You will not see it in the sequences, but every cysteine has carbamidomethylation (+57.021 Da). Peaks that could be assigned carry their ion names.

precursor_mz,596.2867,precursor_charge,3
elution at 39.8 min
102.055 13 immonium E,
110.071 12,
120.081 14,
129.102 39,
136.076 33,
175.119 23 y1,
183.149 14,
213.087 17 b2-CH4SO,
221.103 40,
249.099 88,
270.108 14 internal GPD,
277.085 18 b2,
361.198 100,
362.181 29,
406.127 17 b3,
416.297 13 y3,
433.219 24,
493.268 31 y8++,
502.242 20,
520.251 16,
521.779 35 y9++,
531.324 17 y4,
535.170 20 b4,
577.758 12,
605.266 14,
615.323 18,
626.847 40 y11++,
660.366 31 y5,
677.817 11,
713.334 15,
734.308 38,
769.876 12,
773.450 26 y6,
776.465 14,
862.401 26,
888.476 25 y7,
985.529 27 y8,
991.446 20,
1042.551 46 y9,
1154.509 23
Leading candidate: M[Oxidation]EEEPLGPDLEDLKR, confident
Molecular formula: C75H123N19O29S
Precursor mass error: -4.0 ppm
Explained intensity: 40%
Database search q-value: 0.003
Source protein: Dystrophin (DMD, P11532)

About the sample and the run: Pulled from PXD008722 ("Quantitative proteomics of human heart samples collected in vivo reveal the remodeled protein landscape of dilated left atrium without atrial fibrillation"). Source species: Homo sapiens. Sample conditions: material: right atrium biopsy; clinical group: mitral valve regurgitation; fraction: 1. Protease: trypsin. Spectra were recorded on Q Exactive using HCD fragmentation.